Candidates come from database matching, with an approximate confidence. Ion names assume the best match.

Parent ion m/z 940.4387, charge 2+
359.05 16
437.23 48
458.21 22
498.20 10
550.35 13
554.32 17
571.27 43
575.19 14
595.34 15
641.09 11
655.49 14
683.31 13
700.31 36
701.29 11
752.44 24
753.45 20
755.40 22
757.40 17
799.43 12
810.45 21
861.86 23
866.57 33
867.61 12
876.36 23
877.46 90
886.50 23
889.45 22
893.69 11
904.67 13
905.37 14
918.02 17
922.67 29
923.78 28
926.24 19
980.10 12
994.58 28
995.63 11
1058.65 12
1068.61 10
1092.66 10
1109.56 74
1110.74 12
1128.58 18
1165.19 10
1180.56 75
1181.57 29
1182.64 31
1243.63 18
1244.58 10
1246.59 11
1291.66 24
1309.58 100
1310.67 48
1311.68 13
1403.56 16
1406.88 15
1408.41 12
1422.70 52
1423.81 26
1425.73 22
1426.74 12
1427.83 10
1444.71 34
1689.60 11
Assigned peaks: b3+ at 359.05, y3+ at 437.23, b4+ at 458.21, y4+ at 550.35, b5-NH3+ at 554.32, b5+ at 571.27, y11++ at 655.49, b6-NH3+ at 683.31, b6+ at 700.31, b6+ iso1 at 701.29, y6+ at 752.44, y7+ at 866.57, y7+ iso1 at 867.61, b8+ at 886.50, y8+ at 994.58, y8+ iso1 at 995.63, y9+ at 1109.56, y9+ iso1 at 1110.74, b10+ at 1128.58, y10+ at 1180.56, y10+ iso1 at 1181.57, b11+ at 1243.63, b11+ iso1 at 1244.58, y11+ at 1309.58, y11+ iso1 at 1310.67, y12+ at 1422.70, y12+ iso1 at 1423.81
Interpretation: NEDVIEADQNDSLYVR
Confidence in the match: confident
Modified residues: none
Monoisotopic mass: 1878.8595 Da
Precursor mass error: +1.8 ppm
Backbone bonds with an ion: 11 of 15
Protein's organism: Bacillus subtilis
Stretches of unproven order: N1-D3, Y14-R16

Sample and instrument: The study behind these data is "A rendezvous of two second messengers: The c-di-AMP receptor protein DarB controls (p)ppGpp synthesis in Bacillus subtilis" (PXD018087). The sample is from Bacillus subtilis subsp. subtilis str. 168. Recorded for this sample: strain: 168; material: affinity pull-down eluate; extract: SDS-PAGE gel band, in-gel trypsin digest. enzyme=trypsin. For these spectra the fragmentation method was CID. The fragment scans are low resolution (about ±0.5 m/z).